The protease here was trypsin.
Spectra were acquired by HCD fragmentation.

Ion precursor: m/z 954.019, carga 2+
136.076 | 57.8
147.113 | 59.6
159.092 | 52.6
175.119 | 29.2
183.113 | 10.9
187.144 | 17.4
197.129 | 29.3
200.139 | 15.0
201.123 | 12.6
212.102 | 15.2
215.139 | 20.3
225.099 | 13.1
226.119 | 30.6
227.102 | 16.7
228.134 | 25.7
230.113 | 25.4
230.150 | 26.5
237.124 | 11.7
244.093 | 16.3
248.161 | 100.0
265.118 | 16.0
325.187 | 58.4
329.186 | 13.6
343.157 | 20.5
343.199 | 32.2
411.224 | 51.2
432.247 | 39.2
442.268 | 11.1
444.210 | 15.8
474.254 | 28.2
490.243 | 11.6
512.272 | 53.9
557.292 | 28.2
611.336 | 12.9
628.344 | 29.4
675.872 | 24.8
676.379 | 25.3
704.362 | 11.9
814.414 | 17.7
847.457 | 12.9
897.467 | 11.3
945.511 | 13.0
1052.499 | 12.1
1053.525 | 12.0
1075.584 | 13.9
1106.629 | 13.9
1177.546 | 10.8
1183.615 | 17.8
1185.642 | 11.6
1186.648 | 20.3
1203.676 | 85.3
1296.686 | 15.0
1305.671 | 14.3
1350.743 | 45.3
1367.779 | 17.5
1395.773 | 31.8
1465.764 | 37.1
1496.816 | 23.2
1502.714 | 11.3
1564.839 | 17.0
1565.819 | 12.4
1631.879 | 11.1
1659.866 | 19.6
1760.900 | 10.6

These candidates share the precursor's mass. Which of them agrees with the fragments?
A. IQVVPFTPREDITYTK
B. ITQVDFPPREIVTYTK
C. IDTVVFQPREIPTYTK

B fits best.

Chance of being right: 99%
Peak identities:
* 136.076 = imm. Y
* 147.113 = y1
* 183.113 = int(VT-H2O)
* 187.144 = a2
* 197.129 = b2-H2O
* 200.139 = int(QV-CO)
* 201.123 = int(VT)
* 212.102 = int(TQ-H2O)
* 215.139 = b2
* 228.134 = int(QV)
* 230.113 = int(TQ)
* 230.150 = y2-H2O
* 237.124 = int(TY-CO)
* 248.161 = y2
* 265.118 = int(TY)
* 325.187 = b3-H2O
* 343.199 = b3
* 411.224 = y3
* 442.268 = b4
* 444.210 = int(TQVD)
* 512.272 = y4
* 557.292 = b5
* 611.336 = y5
* 675.872 = y11++
* 676.379 = y11++ 13C
* 704.362 = b6
* 897.467 = y15++
* 945.511 = precursor-NH3++
* 1106.629 = y9
* 1183.615 = b10
* 1185.642 = y10-H2O
* 1186.648 = y10-NH3
* 1203.676 = y10
* 1296.686 = b11
* 1350.743 = y11
* 1395.773 = b12
* 1465.764 = y12
* 1496.816 = b13
* 1564.839 = y13
* 1631.879 = a14
* 1659.866 = b14
* 1760.900 = b15